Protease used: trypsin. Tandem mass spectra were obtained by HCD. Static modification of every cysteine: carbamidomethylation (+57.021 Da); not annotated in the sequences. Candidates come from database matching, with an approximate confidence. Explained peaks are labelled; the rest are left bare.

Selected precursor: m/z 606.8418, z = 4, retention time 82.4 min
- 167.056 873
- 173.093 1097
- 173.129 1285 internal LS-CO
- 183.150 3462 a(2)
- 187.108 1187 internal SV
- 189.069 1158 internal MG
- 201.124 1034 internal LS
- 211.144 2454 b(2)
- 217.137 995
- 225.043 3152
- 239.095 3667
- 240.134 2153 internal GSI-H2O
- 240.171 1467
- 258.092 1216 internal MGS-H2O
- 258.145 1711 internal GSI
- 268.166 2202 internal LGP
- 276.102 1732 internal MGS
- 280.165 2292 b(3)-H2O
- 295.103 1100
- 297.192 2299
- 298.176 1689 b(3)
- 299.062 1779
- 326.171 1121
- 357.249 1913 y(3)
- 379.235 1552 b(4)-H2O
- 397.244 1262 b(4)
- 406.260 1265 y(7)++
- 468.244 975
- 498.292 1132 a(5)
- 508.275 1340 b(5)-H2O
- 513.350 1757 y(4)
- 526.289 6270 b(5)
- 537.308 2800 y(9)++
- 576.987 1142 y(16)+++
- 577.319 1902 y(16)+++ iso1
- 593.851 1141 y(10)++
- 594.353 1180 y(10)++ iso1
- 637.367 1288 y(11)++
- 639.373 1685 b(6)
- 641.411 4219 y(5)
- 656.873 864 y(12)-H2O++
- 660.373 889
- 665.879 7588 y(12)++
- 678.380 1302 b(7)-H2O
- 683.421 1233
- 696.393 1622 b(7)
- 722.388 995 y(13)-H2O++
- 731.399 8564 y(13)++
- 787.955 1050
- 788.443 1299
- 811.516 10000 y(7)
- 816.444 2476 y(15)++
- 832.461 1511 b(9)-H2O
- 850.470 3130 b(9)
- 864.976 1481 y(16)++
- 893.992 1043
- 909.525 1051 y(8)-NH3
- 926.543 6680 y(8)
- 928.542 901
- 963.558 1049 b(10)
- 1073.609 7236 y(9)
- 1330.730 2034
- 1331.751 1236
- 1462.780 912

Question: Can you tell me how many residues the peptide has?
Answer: Peptide length = 23 residues.

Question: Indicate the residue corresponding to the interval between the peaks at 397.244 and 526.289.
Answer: Gap: 129.045 | Match: glutamate (E) | Residue mass: 129.043

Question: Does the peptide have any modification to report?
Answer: No modifications to list.

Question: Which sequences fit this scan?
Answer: PLSVELGPGIMGSIFDGIQRPLK (99%)

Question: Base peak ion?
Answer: m/z 811.516 is labelled y(7), which refers to the last 7 residues (GIQRPLK), charge 1+.

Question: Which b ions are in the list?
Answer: b2, b3, b4, b5, b6, b7, b9 and b10.

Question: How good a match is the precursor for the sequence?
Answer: We calculate m/z 606.8384, so the error is +5.5 ppm.

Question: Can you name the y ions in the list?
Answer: y3, y4, y5, y7, y8, y9, y10, y11, y12, y13, y15 and y16.